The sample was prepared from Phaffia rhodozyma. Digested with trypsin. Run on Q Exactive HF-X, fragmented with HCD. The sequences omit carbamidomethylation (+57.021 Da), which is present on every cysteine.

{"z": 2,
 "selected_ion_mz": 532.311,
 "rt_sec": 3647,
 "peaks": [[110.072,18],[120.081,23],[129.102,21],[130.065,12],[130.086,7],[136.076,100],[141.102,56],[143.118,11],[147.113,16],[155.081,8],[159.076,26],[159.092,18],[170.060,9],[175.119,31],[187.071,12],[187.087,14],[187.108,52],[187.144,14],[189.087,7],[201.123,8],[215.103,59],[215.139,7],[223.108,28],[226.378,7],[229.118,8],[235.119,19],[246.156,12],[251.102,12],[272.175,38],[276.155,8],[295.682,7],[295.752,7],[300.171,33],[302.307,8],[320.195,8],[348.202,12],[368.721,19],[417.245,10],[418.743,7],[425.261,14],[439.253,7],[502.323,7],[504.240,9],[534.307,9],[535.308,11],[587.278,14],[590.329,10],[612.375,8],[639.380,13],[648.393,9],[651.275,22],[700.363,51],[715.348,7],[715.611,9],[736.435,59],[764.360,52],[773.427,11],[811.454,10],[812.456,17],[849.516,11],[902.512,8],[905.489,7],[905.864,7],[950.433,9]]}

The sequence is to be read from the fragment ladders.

Precursor m/z 532.311 at 2+ works out to 1062.607 Da neutral mass.

y-ion ladder, read starting at the C-terminus, from H2O plus a proton (19.018):
y1 147.113: +128.095 = K
y2 276.155: +129.042 = E
y4 502.323: +226.168 = a mass that would fit L/I + L/I
y5 639.380: +137.057 = H
y6 736.435: +97.055 = P
y7 849.516: +113.081 = L/I
MH+ exceeds the last y ion by 214.10, corresponding to a gap (could be D + V, in either order)

These singly charged ions give only part of the sequence: (214.10 Da)LPH(226.168 Da)EK. L is written for L/I.

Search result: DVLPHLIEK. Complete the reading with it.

DV accounts for the 214.10 gap (calc. 214.095).
LI accounts for the 226.168 gap (calc. 226.168).
Peptide mass: 1062.607 Da (calculated).

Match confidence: 99%
Peak assignments: 147.11 = y1, 276.16 = y2, 502.32 = y4, 639.38 = y5, 320.20 = y5^2, 736.44 = y6, 368.72 = y6^2, 849.52 = y7, 425.26 = y7^2, 215.10 = b2, 129.10 = y1-H2O, 130.09 = y1-NH3, 187.11 = a2, 348.20 = int LPH, 590.33 = int PHLIE, 110.07 = H immonium
Likely co-fragmented peptide: LWLM[Oxidation]EEAR (2+, m/z 532.27): 175.12 = y1, 246.16 = y2, 300.17 = b2, 504.24 = y4, 651.28 = y5, 764.36 = y6, 950.43 = y7